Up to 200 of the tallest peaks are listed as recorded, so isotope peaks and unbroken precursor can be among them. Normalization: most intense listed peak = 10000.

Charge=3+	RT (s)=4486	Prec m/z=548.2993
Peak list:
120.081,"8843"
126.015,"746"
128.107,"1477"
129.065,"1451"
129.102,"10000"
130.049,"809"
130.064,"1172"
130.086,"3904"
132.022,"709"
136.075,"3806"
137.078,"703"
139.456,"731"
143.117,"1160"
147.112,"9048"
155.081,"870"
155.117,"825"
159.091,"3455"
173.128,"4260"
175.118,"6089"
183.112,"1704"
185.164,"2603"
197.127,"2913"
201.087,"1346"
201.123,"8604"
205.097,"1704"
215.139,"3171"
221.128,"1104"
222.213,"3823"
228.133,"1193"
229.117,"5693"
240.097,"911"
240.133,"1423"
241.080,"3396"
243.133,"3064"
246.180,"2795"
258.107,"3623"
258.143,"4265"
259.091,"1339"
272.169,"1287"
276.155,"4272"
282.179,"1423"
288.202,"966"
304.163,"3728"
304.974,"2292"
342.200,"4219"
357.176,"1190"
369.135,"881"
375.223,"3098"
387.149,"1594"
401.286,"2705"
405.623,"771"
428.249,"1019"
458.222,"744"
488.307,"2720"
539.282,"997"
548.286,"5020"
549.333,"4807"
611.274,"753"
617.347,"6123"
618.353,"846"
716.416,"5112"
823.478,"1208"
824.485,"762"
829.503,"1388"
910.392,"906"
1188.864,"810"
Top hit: VTVQEEQIVELVEK (99%)
Modifications: none | Chemical formula: C72H123N17O26 | Share of listed intensity explained: 43% | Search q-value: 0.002 | Taxon: Mus musculus | Neutral mass: 1641.876 Da
What each peak is: 147.112 = y1, 276.155 = y2, 375.223 = y3, 488.307 = y4, 617.347 = y5, 716.416 = y6, 829.503 = y7, 201.123 = b2, 428.249 = b4, 129.102 = y1-H2O, 130.086 = y1-NH3, 258.143 = y2-H2O, 183.112 = b2-H2O, 282.179 = b3-H2O, 539.282 = b5-H2O, 173.128 = a2, 342.200 = internal-IVE, 357.176 = internal-VQE, 387.149 = internal-QEE, 458.222 = internal-TVQE, 618.353 = y5 13C

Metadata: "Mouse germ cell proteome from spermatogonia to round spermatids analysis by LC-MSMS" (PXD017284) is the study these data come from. The biological source of the sample is Mus musculus. Recorded for this sample: material: male germ cells; fraction: fraction 1. Protein cleavage by trypsin. Spectra were acquired by HCD fragmentation; the instrument was Q Exactive HF.